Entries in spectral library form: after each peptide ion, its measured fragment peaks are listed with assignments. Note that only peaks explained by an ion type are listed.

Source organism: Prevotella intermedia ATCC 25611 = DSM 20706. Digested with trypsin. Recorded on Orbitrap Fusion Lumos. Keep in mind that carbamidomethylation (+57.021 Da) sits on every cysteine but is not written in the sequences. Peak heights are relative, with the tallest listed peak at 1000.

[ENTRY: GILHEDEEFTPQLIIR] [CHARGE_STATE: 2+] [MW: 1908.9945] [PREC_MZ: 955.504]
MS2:
productMz = 110.071 height = 859 annotation = H immonium
productMz = 143.117 height = 101 annotation = a2
productMz = 171.112 height = 118 annotation = b2
productMz = 175.118 height = 337 annotation = y1
productMz = 223.154 height = 110 annotation = internal-LH-CO
productMz = 226.118 height = 97 annotation = internal-PQ
productMz = 251.150 height = 311 annotation = internal-LH
productMz = 267.108 height = 262 annotation = internal-HE
productMz = 339.202 height = 110 annotation = internal-PQL
productMz = 380.193 height = 112 annotation = internal-LHE
productMz = 382.136 height = 146 annotation = internal-HED
productMz = 393.260 height = 298 annotation = a4
productMz = 421.255 height = 320 annotation = b4
productMz = 550.298 height = 183 annotation = b5
productMz = 665.325 height = 161 annotation = b6
productMz = 739.481 height = 583 annotation = y6
productMz = 794.366 height = 133 annotation = b7
productMz = 804.903 height = 98 annotation = y13-H2O++
productMz = 805.406 height = 109 annotation = y13-H2O++ iso1
productMz = 813.907 height = 456 annotation = y13++
productMz = 840.529 height = 284 annotation = y7
productMz = 946.494 height = 117 annotation = p-H2O++
productMz = 987.596 height = 355 annotation = y8
productMz = 1116.636 height = 437 annotation = y9
productMz = 1171.522 height = 98 annotation = b10
productMz = 1245.681 height = 473 annotation = y10
productMz = 1360.706 height = 849 annotation = y11
productMz = 1471.741 height = 168 annotation = y12-H2O
productMz = 1489.750 height = 1000 annotation = y12
productMz = 1626.805 height = 228 annotation = y13
$$$$
Assignment confidence: 99%